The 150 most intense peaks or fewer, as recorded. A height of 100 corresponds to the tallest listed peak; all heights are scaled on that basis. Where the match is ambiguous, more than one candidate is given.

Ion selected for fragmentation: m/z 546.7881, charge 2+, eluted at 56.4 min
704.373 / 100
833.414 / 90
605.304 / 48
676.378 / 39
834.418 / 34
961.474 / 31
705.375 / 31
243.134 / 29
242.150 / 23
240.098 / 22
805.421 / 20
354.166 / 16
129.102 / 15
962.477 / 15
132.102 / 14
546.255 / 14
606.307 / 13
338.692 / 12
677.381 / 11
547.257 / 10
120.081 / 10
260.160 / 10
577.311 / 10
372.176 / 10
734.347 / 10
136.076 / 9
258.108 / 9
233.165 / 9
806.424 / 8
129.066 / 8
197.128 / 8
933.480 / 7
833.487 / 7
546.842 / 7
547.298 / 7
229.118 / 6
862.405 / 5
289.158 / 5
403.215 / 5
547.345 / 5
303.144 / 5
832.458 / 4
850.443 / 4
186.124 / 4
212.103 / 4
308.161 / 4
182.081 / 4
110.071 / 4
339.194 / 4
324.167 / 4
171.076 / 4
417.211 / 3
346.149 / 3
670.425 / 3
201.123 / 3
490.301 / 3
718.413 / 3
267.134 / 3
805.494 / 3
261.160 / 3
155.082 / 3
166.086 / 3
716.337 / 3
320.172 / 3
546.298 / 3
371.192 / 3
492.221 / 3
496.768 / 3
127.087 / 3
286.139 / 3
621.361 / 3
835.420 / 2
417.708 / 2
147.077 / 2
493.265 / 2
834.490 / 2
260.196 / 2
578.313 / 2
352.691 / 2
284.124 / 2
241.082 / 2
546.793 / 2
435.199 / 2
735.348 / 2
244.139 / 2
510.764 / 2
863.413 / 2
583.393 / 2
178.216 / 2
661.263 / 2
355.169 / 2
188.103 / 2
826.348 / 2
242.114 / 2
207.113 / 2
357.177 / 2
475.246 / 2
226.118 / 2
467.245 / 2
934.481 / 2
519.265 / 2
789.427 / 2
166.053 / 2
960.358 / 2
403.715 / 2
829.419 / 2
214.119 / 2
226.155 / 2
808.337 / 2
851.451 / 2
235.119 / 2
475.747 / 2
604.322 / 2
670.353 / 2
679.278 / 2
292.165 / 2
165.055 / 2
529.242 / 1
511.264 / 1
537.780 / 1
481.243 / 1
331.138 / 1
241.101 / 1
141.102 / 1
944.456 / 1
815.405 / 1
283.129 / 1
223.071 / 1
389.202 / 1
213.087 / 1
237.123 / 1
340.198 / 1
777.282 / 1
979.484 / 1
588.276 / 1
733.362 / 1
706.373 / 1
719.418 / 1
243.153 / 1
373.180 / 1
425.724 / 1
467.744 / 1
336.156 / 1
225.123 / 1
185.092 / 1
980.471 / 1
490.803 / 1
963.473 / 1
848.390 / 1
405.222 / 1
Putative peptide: YRDGLVEQL
Reliability: 99%
Mods: none
Elemental formula: C48H77N13O16
Monoisotopic mass: 1091.5611 Da
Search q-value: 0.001
Protein match: Nucleolar complex protein 2 homolog (NOC2L, Q9Y3T9)
Protein positions: 518-526
Neutral mass: 1091.562 Da
Residues the ladder does not order: Y1-R2
What each peak is:
132.102,y1+
136.076,Imm-Y
201.123,internal VE-CO
229.118,internal VE
240.098,internal EQ-H2O
241.101,internal EQ-H2O 13C
242.150,y2-H2O+
243.134,y2-NH3+
243.153,y2-H2O+ 13C
244.139,y2-NH3+ 13C
258.108,internal EQ
260.160,y2+
286.139,internal DGL
303.144,b2-NH3+
320.172,b2+
352.691,b6++
357.177,internal VEQ
371.192,y3-H2O+
372.176,y3-NH3+
373.180,y3-NH3+ 13C
389.202,y3+
417.211,b7++
435.199,b3+
481.243,b8++
492.221,b4+
537.780,prec-H2O++
577.311,a5+
578.313,a5+ 13C
588.276,b5-NH3+
605.304,b5+
606.307,b5+ 13C
676.378,a6+
677.381,a6+ 13C
704.373,b6+
705.375,b6+ 13C
706.373,b6+ 13C2
805.421,a7+
806.424,a7+ 13C
815.405,b7-H2O+
833.414,b7+
834.418,b7+ 13C
835.420,b7+ 13C2
933.480,a8+
934.481,a8+ 13C
944.456,b8-NH3+
961.474,b8+
962.477,b8+ 13C
963.473,b8+ 13C2

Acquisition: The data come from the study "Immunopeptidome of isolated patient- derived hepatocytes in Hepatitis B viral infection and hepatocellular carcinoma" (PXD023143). Source species: Homo sapiens. Recorded for this sample: extract: HLA-I bound peptides (immunoprecipitation). The peptides went into the measurement without being digested by a protease. Instrument used: Orbitrap Fusion Lumos. Fragmentation used: HCD.